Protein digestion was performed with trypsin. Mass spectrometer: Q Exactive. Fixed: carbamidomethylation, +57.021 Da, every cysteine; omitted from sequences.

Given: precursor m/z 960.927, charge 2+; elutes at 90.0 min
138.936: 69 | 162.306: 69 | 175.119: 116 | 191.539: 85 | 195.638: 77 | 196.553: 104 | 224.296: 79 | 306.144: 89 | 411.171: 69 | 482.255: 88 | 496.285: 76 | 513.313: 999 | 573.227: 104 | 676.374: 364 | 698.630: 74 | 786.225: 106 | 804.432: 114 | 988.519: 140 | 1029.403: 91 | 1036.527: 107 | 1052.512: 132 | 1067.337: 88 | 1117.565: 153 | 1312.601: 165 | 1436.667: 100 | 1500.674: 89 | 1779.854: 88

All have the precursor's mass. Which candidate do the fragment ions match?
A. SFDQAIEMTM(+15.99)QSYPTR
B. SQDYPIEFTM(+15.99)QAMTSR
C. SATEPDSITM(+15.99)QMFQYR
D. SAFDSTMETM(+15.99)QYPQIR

Best fit: D
Counting the matched b and y ions gives 1 for A, 1 for B, 1 for C and 8 for D.

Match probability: 85%
Not ruled out: SAFDSTM(+15.99)ETMQYPQIR (prob. 15%)
Assignments (best match): 175.119: y1; 513.313: y4; 676.374: y5; 804.432: y6; 1052.512: y8; 1312.601: y10; 1500.674: y12; 306.144: b3; 496.285: y4-NH3; 988.519: y8-CH4SO; 1117.565: y9-CH4SO